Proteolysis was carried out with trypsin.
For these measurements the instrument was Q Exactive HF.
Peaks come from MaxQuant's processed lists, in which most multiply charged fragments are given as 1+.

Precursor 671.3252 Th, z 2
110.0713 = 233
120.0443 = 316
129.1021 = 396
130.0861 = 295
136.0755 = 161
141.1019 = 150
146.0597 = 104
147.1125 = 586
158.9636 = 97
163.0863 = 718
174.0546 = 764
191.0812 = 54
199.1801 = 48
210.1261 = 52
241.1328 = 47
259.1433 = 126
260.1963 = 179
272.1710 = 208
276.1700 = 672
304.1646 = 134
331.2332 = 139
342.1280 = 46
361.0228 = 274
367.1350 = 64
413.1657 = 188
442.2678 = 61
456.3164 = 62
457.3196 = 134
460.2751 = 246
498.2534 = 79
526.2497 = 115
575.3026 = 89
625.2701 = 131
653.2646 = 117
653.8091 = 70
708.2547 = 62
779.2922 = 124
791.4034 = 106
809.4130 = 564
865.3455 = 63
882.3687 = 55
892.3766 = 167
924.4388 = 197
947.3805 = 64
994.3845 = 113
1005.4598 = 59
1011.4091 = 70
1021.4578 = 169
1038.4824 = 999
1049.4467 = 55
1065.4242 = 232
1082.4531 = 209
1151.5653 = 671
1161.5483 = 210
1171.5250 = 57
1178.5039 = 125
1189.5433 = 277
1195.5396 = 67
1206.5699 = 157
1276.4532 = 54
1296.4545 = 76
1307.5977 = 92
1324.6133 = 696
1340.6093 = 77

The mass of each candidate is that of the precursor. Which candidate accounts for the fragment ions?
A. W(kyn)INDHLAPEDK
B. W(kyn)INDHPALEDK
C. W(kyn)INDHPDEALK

C, sequence W(kyn)INDHPDEALK.

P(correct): 90%
Peak annotations: 147.1125 = y1, 260.1963 = y2, 331.2332 = y3, 460.2751 = y4, 575.3026 = y5, 809.4130 = y7, 924.4388 = y8, 1038.4824 = y9, 1151.5653 = y10, 304.1646 = b2, 882.3687 = b7, 1011.4091 = b8, 1082.4531 = b9, 1195.5396 = b10, 129.1021 = y1-18, 130.0861 = y1-17, 442.2678 = y4-18, 791.4034 = y7-18, 1021.4578 = y9-17, 653.2646 = b5-17, 865.3455 = b7-17, 994.3845 = b8-17, 1065.4242 = b9-17, 1178.5039 = b10-17, 163.0863 = a1, 276.1700 = a2, 342.1280 = internal-PDE, 367.1350 = internal-NDH, 413.1657 = internal-PDEA, 526.2497 = internal-PDEAL, 110.0713 = H immonium